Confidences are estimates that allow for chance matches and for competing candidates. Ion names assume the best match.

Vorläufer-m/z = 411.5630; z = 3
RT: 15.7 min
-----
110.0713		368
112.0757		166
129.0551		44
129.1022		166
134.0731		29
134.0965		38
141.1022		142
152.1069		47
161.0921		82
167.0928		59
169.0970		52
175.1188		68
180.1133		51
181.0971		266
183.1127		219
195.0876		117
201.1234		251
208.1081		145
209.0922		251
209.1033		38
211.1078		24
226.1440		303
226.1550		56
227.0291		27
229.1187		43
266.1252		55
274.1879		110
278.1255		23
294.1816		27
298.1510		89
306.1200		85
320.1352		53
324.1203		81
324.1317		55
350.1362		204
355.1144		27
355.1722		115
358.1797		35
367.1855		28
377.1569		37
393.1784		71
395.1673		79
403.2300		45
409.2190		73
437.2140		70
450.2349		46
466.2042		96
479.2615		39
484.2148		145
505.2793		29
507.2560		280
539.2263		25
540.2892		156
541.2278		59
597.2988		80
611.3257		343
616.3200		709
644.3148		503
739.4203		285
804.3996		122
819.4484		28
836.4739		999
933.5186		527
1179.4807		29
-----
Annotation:
  175.12 y1 +R
  274.19 y2 +V
  403.23 y3 +E
  540.29 y4 +H
  611.33 y5 +A
  739.42 y6 +K
  836.47 y7 +P
  933.52 y8 +P
  229.12 b2 +EV
  819.45 y7-NH3
  211.11 b2-H2O
  201.12 a2
  437.21 internal AHEV
  110.07 H immonium
Assignment: EVAPPKAHEVR (prob. 0.99)
Molecular formula: C54H89N17O16
Calculated mass: 1231.6673 Da
Explained intensity: 37%
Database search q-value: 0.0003
Stretches of unproven order: E1-V2

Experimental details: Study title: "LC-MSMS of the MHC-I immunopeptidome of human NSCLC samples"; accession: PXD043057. Sample organism: Homo sapiens. The sample: material: lung tumor tissue; clinical group: non-small cell lung carcinoma; extract: MHC class I immunoprecipitation (W6/32), eluted peptides. Digestion: none; peptides measured without protease treatment. The instrument in this experiment was orbitrap.